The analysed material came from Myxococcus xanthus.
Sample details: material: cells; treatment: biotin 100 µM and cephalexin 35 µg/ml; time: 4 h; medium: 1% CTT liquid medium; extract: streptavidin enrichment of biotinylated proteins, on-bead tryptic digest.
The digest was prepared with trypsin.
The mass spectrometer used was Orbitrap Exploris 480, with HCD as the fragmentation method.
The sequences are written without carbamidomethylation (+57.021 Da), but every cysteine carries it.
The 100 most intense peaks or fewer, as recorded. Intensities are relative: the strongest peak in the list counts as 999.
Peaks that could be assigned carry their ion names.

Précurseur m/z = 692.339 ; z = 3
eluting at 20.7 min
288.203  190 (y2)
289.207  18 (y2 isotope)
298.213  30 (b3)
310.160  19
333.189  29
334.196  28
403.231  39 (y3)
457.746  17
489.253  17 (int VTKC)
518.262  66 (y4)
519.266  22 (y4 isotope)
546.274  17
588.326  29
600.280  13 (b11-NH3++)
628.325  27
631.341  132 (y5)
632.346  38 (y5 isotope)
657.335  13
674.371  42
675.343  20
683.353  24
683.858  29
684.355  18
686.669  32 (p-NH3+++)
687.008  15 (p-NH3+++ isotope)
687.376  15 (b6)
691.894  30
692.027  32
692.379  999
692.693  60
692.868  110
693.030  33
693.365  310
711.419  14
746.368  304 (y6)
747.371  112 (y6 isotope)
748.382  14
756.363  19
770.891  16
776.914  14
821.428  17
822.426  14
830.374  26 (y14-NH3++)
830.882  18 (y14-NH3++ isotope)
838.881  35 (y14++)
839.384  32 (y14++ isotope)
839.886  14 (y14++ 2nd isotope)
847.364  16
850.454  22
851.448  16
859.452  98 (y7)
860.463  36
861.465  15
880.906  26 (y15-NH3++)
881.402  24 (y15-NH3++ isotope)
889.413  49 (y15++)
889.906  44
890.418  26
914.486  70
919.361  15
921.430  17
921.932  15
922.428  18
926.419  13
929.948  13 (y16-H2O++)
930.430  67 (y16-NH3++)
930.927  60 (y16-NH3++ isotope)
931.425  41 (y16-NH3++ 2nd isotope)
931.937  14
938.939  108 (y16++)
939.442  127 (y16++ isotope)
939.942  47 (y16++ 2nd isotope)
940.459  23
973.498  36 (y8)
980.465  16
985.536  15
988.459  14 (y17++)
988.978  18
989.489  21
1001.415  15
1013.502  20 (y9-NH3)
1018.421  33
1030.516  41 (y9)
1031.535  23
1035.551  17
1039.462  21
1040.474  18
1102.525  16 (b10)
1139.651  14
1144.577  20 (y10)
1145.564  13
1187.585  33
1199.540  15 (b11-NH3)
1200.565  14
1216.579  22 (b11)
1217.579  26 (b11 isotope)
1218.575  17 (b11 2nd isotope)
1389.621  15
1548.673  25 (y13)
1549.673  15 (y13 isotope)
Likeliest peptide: VVVTKCDENGNIDLDDLR, 0.99
Calculated mass: 2074.0001 Da | Matched intensity: 44% | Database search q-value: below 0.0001 | From protein: Glycine dehydrogenase (decarboxylating) (gcvP, Q1D7X2) | Taxon: Myxococcus xanthus